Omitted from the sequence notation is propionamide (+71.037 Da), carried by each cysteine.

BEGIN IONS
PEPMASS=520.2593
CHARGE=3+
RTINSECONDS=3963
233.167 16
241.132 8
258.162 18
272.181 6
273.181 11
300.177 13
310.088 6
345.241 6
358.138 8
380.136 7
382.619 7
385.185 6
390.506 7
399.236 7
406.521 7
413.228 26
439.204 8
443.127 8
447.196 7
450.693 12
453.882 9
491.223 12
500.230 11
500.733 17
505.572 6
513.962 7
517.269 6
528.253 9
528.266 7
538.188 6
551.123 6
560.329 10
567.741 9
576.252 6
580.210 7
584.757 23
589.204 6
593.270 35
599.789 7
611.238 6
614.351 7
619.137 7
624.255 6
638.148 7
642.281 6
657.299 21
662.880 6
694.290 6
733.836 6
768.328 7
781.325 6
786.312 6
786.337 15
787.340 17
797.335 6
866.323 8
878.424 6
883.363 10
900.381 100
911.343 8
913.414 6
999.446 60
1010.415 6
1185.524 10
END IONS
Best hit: FLIWVNEEDHTR, 0.99
PTMs: none
Chemical formula: C71H103N19O21
Error: -1.0 ppm
Matched intensity: 52%
Cleavages seen: 7 of 11
Taxon: Homo sapiens
Cleavage: one end was not made by the enzyme
Order not shown by the fragments: F1-I3, H10-R12
Annotation:
413.228	y3+
528.253	y4+
657.299	y5+
786.337	y6+
900.381	y7+
450.693	y7++
999.446	y8+
500.230	y8++
1185.524	y9+
593.270	y9++
560.329	b4+
768.328	y6-H2O+
883.363	y7-NH3+
491.223	y8-H2O++
584.757	y9-NH3++
233.167	a2+
399.236	IWV internal

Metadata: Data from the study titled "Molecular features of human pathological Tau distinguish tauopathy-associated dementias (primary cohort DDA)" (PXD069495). Origin (species): Homo sapiens. Conditions of this sample: material: cerebral cortex; clinical group: chronic traumatic encephalopathy; extract: sarkosyl-insoluble fraction. Proteins were digested with trypsin. Instrument = timsTOF Pro.